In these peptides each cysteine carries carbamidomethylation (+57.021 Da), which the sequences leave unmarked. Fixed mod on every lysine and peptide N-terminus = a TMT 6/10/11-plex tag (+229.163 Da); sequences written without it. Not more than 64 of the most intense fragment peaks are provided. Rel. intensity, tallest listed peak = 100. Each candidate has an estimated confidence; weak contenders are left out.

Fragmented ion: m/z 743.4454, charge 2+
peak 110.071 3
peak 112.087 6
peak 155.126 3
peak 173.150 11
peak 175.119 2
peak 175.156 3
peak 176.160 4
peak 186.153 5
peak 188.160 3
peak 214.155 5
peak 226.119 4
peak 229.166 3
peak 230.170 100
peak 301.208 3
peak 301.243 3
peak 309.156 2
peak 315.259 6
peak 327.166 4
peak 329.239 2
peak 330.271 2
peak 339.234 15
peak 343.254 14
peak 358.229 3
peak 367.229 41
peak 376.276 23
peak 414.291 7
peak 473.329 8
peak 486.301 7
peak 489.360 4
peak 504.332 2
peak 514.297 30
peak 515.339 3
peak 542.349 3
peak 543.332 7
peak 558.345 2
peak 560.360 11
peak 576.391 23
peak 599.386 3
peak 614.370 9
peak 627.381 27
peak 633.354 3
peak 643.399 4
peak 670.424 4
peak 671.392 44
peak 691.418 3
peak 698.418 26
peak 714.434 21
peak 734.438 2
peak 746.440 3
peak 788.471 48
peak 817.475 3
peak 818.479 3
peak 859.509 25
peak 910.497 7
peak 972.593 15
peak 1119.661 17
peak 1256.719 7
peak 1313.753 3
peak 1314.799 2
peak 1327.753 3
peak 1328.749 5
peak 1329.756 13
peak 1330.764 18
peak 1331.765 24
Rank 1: HFLAPDSLK
Assignment confidence: secure, 99%
Modified residues: only the fixed ones; Intensity explained: 59%; Termini: one end was not made by the enzyme
Fragment ions:
110.071  H immonium
230.170  tag ion
339.234  a1
367.229  b1
376.276  y1
486.301  a2
489.360  y2
514.297  b2
576.391  y3
599.386  a3
627.381  b3
670.424  a4
691.418  y4
698.418  b4
734.438  p-H2O++
788.471  y5
859.509  y6
910.497  b6
972.593  y7
1119.661  y8

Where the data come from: The sample was obtained from Synechococcus elongatus PCC 7942 = FACHB-805. The sample: strain: PCC 7942; time: dusk; extract: insoluble pellet fraction. Digestion protease: trypsin. Measured on Orbitrap Fusion Lumos (HCD).